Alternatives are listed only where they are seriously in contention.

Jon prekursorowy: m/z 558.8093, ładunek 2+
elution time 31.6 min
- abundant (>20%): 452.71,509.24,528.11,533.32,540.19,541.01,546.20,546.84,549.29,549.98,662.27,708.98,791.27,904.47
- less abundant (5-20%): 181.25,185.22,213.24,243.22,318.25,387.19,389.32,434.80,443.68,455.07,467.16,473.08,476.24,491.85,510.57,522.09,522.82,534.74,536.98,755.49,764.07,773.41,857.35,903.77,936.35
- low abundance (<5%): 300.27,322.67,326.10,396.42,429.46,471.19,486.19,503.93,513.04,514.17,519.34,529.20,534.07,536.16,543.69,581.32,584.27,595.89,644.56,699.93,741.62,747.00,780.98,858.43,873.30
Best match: VLLEEGSAHR[Label:13C(6)]
Estimated confidence: 99%
Elemental formula: C41[13C]6H79N15O16 | Error: +0.9 ppm | Intensity explained: 51% | Bonds covered: 9 of 9 | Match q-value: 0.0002 | Observed mass: 1115.604 Da | Order taken from the database: none
Fragment annotation:
mz,ion
181.25,y1
185.22,a2
213.24,b2
300.27,y2-H2O
318.25,y2
326.10,b3
389.32,y3
443.68,y8-H2O 2+
452.71,y8 2+
476.24,y4
509.24,y9 2+
533.32,y5
549.98,precursor-H2O 2+
584.27,b5
662.27,y6
773.41,y7-H2O
791.27,y7
904.47,y8
936.35,b9

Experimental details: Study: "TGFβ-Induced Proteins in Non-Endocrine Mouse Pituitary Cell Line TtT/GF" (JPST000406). The sample is from Mus musculus. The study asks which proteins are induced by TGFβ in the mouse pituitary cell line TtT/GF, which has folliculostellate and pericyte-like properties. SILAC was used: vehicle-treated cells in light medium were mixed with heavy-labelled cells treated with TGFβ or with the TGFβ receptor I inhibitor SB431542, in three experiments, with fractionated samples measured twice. The enzyme used for digestion was trypsin. Measurements were performed with LTQ Orbitrap as the instrument. MS2 resolution: low (0.5 m/z tolerance).